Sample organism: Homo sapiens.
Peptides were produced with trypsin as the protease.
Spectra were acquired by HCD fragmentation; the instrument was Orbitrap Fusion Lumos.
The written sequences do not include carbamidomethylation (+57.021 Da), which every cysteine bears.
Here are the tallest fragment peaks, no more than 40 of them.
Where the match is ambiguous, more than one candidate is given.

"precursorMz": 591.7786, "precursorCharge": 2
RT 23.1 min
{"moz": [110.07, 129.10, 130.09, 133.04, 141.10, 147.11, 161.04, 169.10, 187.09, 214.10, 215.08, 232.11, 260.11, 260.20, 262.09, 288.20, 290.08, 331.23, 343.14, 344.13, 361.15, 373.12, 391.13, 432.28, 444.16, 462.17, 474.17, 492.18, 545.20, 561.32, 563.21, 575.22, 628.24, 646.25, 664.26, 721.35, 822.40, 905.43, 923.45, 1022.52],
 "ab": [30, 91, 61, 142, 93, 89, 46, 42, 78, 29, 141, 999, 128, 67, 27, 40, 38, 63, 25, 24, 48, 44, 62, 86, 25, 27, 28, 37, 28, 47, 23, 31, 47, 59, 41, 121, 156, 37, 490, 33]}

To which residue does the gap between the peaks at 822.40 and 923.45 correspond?
Gap: 101.05 | Match: threonine (T) | Residue mass: 101.05

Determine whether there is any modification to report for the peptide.
No, there is none to report.

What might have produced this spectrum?
#1 CVTTCETALK (99%)

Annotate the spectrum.
- a2, 232.11
- y8, 923.45
- y7, 822.40
- a1, 133.04
- b2, 260.11
- y6, 721.35
- y1-H2O, 129.10
- y1, 147.11
- y4, 432.28
- y2, 260.20
- y3, 331.23
- internal-TCE, 391.13
- y1-NH3, 130.09
- b3, 361.15
- y5, 561.32
- internal-TCE-H2O, 373.12
- internal-CE, 290.08
- internal-TTCE, 492.18
- y8-H2O, 905.43
- y9, 1022.52
- internal-TC, 262.09
- internal-CETA, 462.17
- b3-H2O, 343.14

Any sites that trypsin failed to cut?
None were missed.

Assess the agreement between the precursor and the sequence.
Compared with the calculated m/z (591.7783), the error amounts to +0.5 ppm.